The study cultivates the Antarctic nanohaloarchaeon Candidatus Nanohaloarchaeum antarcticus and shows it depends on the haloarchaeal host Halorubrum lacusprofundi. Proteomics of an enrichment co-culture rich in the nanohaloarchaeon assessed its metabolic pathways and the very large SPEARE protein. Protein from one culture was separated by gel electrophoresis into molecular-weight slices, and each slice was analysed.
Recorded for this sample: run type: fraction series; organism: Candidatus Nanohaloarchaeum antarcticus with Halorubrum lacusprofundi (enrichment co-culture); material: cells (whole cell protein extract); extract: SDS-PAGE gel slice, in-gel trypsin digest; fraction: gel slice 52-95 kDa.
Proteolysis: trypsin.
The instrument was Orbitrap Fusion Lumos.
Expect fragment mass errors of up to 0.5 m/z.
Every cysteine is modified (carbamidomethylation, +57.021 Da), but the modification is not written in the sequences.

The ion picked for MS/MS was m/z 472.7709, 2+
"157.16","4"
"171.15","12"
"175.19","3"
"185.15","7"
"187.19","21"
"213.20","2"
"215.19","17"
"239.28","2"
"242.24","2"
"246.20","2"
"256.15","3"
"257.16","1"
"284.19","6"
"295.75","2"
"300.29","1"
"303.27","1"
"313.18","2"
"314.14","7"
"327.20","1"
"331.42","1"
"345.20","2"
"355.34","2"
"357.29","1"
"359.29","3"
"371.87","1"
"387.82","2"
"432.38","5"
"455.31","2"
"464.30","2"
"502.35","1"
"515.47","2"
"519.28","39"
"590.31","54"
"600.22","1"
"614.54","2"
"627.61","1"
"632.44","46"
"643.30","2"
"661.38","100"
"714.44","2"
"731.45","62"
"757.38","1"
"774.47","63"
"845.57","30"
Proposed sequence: VAIAACLAR, probability 0.99
Mods: only the fixed ones
Elemental formula: C40H73N13O11S
Monoisotopic mass: 943.5273 Da
Error: -0.1 ppm
Intensity explained: 61%
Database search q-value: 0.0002
Residues whose order the peaks leave open: none
Identified fragments: 175.19 [y1], 246.20 [y2], 359.29 [y3], 519.28 [y4], 590.31 [y5], 661.38 [y6], 774.47 [y7], 387.82 [y7++], 845.57 [y8], 171.15 [b2], 284.19 [b3], 157.16 [y1-H2O], 256.15 [a3]